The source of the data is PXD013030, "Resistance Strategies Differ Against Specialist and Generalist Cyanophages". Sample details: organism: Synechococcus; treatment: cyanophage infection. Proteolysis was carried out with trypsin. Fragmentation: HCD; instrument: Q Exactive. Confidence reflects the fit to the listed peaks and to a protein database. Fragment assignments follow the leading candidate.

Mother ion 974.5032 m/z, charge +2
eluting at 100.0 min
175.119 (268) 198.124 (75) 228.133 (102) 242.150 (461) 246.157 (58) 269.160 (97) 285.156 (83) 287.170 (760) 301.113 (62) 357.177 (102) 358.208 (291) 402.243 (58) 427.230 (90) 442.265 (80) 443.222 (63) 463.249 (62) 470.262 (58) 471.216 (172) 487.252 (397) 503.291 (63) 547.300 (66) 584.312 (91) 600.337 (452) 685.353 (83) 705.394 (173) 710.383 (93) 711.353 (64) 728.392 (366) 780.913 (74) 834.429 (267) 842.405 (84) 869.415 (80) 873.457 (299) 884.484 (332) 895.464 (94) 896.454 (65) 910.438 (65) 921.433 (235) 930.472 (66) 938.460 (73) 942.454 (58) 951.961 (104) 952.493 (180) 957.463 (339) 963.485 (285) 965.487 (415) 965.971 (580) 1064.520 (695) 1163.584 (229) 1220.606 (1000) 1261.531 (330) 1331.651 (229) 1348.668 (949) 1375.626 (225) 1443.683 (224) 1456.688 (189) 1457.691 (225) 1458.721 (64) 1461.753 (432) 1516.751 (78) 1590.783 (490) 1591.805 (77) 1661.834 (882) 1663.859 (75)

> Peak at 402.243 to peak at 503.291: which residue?
Gap 101.048: threonine (T), residue mass 101.048.

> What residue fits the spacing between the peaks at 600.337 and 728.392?
Peak-to-peak difference 128.055; matches glutamine (Q), residue mass 128.059.

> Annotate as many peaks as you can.
y1+ 175.12 | GVA internal 228.13 | IQ internal 242.15 | y2+ 246.16 | b2-H2O+ 269.16 | QGV internal 285.16 | b2+ 287.17 | b3+ 358.21 | y4+ 402.24 | KAEI internal 442.27 | b4+ 487.25 | y5+ 503.29 | b5+ 600.34 | y7+ 705.39 | b6-H2O+ 710.38 | b6+ 728.39 | y8+ 834.43 | b8+ 884.48 | y17++ 895.46 | y9+ 963.49 | prec-H2O++ 965.49 | prec-NH3++ 965.97 | y10+ 1064.52 | y11+ 1163.58 | y12+ 1220.61 | y13-NH3+ 1331.65 | y13+ 1348.67 | y14+ 1461.75 | y15+ 1590.78 | y16+ 1661.83

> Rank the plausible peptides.
[+57.0215]-TKAEIQGVTEETTTGVAR
Match probability: 90%
Alternative assignments: -

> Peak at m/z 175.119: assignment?
m/z: 175.119 | Ion: y1+ | Description: the last residue (R), charge 1+

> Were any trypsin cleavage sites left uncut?
Yes, 1: after K2.